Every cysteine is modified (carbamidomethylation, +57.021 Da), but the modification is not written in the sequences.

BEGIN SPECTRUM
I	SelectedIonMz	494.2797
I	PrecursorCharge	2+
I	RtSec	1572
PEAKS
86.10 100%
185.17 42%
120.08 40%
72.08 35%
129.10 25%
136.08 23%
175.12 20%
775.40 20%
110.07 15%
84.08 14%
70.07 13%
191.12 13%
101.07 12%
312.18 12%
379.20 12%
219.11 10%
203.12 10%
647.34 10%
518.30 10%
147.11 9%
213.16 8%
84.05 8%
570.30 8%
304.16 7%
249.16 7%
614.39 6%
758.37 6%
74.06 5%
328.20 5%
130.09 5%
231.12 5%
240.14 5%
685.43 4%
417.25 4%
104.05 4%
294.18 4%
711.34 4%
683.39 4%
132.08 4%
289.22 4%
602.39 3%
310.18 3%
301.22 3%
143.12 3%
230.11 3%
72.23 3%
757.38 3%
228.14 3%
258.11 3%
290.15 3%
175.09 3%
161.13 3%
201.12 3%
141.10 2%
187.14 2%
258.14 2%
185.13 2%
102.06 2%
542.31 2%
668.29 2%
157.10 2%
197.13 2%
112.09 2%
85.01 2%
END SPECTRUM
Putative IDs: {"LVQETIER": 0.99}
Modified residues: none
Theoretical neutral mass: 986.5397 Da
Error: +5.2 ppm
Cleavages seen: 6 of 7
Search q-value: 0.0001
Neutral mass: 986.545 Da
Explained peaks: 72.08 = imm V, 74.06 = imm T, 84.05 = imm E-H2O, 86.10 = imm L/I, 101.07 = imm Q, 102.06 = imm E, 112.09 = imm R-NH3, 175.12 = y1+, 185.17 = a2+, 213.16 = b2+, 228.14 = internal-VQ, 230.11 = internal-QE-CO, 258.11 = internal-QE, 304.16 = y2+, 379.20 = y6-H2O++, 417.25 = y3+, 518.30 = y4+, 647.34 = y5+, 757.38 = y6-H2O+, 758.37 = y6-NH3+, 775.40 = y6+

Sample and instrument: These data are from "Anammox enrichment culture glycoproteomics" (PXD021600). The study's record names Candidatus Kuenenia stuttgartensis and Candidatus Brocadia sapporoensis. Digestion enzyme: trypsin. The spectra come from Q Exactive, and fragmentation was by HCD.